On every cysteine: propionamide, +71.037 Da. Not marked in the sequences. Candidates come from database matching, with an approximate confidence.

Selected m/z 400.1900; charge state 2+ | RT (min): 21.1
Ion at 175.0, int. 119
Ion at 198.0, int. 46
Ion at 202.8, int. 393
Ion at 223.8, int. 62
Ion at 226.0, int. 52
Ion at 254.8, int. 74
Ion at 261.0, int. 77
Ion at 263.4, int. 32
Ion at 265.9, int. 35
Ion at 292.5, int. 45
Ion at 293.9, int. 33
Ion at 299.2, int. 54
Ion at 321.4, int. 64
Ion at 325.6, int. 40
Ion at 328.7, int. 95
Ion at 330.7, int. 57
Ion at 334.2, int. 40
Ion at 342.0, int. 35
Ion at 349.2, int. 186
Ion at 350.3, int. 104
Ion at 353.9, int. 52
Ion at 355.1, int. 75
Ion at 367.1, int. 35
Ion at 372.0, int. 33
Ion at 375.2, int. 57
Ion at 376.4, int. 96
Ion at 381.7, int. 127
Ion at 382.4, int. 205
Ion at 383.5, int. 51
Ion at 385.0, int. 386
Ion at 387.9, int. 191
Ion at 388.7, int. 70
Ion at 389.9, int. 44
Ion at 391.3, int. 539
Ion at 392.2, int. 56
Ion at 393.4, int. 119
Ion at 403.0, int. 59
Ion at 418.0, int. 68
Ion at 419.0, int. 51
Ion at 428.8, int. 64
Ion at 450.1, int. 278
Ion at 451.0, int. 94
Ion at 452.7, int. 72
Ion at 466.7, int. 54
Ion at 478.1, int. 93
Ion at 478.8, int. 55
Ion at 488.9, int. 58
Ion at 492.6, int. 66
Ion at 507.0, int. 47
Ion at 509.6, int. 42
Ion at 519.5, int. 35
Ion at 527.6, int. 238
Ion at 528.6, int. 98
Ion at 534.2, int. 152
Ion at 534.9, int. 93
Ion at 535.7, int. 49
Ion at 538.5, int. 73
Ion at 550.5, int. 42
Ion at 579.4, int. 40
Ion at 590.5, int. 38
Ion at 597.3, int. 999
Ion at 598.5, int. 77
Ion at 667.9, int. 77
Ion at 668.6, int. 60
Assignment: MAFTSSR, 0.99
Modifications: none
Bond coverage: 3 of 6
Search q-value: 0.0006
From protein: Tol-Pal system beta propeller repeat protein TolB (tolB, A0ABQ0E950)
Precursor neutral mass: 798.365 Da
Ions assigned:
175.0: y1 or a2
202.8: b2
349.2: y3
391.3: p-H2O++
450.1: y4
597.3: y5
598.5: y5 iso1

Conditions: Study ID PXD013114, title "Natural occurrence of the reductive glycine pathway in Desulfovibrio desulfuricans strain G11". The sample originates from Desulfovibrio falkowii. The sample: strain: G11 (DSM 7057); material: cells; medium: heterotrophic (acetate/H2/CO2/sulphate); time: late exponential phase. The protein sample was treated with trypsin for digestion. Instrument: LTQ Orbitrap (fragmentation by CID). Low-resolution MS/MS; allow 0.5 m/z on fragment masses.